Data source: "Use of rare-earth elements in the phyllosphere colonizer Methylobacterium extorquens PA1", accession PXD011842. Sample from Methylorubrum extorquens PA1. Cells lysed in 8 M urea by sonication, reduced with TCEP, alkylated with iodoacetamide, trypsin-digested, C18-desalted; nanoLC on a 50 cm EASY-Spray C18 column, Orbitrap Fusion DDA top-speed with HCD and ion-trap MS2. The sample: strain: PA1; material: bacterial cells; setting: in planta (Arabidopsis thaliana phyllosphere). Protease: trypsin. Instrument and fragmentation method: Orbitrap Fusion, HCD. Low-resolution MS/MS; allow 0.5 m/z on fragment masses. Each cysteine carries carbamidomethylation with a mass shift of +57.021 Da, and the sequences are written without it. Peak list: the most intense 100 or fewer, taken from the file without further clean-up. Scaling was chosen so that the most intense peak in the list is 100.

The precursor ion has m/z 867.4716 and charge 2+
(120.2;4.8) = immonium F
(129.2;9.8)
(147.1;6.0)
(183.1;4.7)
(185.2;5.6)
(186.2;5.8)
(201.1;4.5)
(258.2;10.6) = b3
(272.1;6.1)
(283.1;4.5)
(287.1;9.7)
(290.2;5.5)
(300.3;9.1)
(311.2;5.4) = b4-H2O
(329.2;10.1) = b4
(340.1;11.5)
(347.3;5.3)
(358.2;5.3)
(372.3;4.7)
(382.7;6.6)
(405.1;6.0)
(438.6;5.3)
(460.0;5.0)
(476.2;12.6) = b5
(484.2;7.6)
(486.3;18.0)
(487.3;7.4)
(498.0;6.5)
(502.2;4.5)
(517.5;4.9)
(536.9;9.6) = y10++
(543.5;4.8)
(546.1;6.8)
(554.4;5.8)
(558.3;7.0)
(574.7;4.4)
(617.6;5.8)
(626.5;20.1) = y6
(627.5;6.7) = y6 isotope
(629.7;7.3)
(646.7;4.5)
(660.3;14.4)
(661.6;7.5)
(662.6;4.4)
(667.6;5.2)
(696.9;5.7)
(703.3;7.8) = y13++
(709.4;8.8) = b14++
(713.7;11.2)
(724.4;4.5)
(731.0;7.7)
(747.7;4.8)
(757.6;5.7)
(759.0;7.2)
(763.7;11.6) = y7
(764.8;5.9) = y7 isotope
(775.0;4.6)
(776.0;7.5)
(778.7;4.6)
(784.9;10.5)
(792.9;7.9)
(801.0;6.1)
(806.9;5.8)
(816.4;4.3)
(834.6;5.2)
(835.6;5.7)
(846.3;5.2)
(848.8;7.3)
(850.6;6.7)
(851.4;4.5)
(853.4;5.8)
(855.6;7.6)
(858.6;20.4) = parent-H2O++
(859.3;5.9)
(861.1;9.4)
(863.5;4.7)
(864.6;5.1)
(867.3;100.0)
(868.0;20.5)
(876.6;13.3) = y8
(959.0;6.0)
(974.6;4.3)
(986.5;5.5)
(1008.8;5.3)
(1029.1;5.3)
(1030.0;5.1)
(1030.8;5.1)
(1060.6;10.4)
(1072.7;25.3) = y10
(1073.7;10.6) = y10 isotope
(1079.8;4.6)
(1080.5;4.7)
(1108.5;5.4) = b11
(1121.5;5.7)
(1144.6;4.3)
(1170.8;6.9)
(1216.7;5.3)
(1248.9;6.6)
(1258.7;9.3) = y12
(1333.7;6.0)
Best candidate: ADAAFADPVIHPLVAAR, firm, 99%
Chemical formula: C79H124N22O22; Calculated monoisotopic mass: 1732.9261 Da; Error: +1.5 ppm; Matched intensity: 24%; Bonds covered: 8 of 16; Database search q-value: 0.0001